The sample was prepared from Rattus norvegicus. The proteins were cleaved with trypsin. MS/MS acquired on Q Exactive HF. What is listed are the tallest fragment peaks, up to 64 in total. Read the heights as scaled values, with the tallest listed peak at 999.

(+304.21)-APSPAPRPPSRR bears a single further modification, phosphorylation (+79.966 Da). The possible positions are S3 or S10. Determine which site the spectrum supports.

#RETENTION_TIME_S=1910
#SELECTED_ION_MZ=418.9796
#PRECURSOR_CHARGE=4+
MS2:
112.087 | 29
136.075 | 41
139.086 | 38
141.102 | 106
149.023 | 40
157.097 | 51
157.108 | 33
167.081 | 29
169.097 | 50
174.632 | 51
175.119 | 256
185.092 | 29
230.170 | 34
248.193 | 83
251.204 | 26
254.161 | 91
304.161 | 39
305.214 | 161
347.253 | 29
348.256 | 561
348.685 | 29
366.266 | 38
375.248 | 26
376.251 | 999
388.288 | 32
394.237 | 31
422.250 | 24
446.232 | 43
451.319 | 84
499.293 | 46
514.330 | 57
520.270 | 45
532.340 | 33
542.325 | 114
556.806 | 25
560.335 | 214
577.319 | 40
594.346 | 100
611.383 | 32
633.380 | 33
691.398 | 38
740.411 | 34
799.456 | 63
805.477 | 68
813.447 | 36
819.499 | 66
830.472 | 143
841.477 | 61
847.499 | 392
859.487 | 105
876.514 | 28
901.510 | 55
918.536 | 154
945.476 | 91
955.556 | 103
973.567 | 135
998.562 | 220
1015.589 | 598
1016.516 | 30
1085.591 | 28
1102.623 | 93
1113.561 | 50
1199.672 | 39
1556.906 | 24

Localization to S10 is in line with b3 at 560.335, y7 at 945.476 and y9 at 1113.561; localization to S3 is not. The peptide is (+304.21)-APSPAPRPPS(+79.97)RR, with the modification on S10.

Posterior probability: 0.99
Ions assigned: 175.119 [y1 +R], 945.476 [y7], 1016.516 [y8 +A], 1113.561 [y9 +P], 376.251 [b1 +(+304.21)-A], 560.335 [b3 +PS], 157.108 [y1-H2O], 594.346 [y5-H3PO4], 847.499 [y7-H3PO4], 918.536 [y8-H3PO4], 1015.589 [y9-H3PO4], 1102.623 [y10-H3PO4], 1199.672 [y11-H3PO4], 542.325 [b3-H2O], 348.256 [a1], 532.340 [a3], 141.102 [PA-CO internal], 157.097 [PS-CO internal], 167.081 [PS-H2O internal], 169.097 [PA internal], 185.092 [PS internal], 254.161 [PR internal], 422.250 [PAPR internal], 112.087 [immonium R-NH3], 305.214 [cleaved tag]